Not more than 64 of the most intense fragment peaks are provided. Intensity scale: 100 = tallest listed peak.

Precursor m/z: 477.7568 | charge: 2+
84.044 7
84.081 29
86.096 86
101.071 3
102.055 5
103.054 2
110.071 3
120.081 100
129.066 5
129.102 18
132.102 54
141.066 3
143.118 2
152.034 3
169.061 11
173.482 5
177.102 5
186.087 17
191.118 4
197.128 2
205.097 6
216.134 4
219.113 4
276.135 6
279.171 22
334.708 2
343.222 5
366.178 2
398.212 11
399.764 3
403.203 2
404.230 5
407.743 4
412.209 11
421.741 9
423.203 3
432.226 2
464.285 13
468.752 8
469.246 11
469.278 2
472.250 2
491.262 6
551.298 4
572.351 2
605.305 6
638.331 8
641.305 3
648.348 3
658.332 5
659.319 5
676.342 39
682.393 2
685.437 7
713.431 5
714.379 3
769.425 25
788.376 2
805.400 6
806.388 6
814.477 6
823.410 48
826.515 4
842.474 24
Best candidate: GQSKGFAFI
How sure: near certain, 99%
Also possible: none
Source protein: Eukaryotic translation initiation factor 3 subunit G (EIF3G, O75821)
Location: 277-285
Organism: Homo sapiens
Order not fixed by the main ion series: G1-Q2, K4-F6
Marked peaks:
84.04 immonium Q-NH3
84.08 immonium K-NH3
86.10 immonium L/I
101.07 immonium Q
120.08 immonium F
132.10 y1
169.06 b2-NH3
177.10 internal GF-CO
186.09 b2
191.12 internal FA-CO
205.10 internal GF
216.13 internal SK
219.11 internal FA
276.14 internal GFA
279.17 y2
403.20 b8-H2O^2
404.23 internal KGFA
412.21 b8^2
423.20 internal GFAF
468.75 parent-H2O^2
469.25 parent-NH3^2
605.31 b6
648.35 a7
658.33 b7-H2O
659.32 b7-NH3
676.34 b7
682.39 y6
769.43 y7
805.40 b8-H2O
806.39 b8-NH3
823.41 b8

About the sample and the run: Taxon: Homo sapiens. Sample conditions: run type: fraction series; strain: SK-N-MC expressing HLA-A*02:01; material: cells; health: Ewing sarcoma; treatment: interferon gamma; dose: 100 IU/mL; time: 24 h; extract: HLA class I peptides (bb7.2 immunoprecipitation); fraction: 5. Digestion: none; peptides measured without protease treatment. Spectra were recorded on Orbitrap Fusion using HCD fragmentation.